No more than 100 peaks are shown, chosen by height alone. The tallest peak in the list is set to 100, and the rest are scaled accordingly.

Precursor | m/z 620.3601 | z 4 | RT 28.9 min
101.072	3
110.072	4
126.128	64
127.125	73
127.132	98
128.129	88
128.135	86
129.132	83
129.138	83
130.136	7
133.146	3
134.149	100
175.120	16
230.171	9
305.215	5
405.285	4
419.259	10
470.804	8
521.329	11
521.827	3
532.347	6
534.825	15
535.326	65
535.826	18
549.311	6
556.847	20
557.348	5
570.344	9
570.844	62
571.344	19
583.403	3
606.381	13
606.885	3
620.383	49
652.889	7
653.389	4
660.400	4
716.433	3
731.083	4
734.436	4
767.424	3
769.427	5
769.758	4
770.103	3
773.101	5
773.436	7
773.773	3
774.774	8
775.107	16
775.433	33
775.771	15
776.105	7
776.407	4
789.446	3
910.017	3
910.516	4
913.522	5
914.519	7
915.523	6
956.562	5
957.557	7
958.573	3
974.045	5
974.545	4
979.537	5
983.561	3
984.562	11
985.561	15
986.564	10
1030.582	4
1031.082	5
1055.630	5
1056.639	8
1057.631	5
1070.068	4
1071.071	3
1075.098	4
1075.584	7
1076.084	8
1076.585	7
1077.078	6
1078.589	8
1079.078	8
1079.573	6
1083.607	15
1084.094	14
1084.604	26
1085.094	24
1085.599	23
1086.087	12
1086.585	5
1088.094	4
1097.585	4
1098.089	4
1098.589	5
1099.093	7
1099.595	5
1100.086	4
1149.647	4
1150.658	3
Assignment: (tmtpro)-NLQEQTRPK(tmtpro)PEFNIR
Probability correct: 90%
Also possible: -
Theoretical neutral mass: 2477.4000 Da
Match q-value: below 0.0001
Source protein: Intracellular hyaluronan-binding protein 4 (Habp4, Q9JKS5)
Residues: 296-310
Protein's organism: Mus musculus
Observed mass: 2477.411 Da
Order taken from the database: Q5-R7, P8-E11, F12-N13
Peak identities:
101.072 immonium Q
126.128 reporter
127.125 reporter
127.132 reporter
128.129 reporter
128.135 reporter
129.132 reporter
129.138 reporter
130.136 reporter
133.146 reporter
134.149 reporter
175.120 y(1)
305.215 intact tag
419.259 b(1)
532.347 b(2)
549.311 y(4)
652.889 y(8)++
653.389 y(8)++ 13C
660.400 b(3)
731.083 b(13)+++
789.446 b(4)
910.017 y(12)++
910.516 y(12)++ 13C
956.562 b(11)-H2O++
974.045 y(13)++
974.545 y(13)++ 13C
1030.582 y(14)++
1031.082 y(14)++ 13C

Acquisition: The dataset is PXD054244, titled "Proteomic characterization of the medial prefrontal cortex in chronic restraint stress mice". The specimen is from Mus musculus. Sample details: material: medial prefrontal cortex. For digestion, trypsin was used. Source instrument: Orbitrap Fusion Lumos.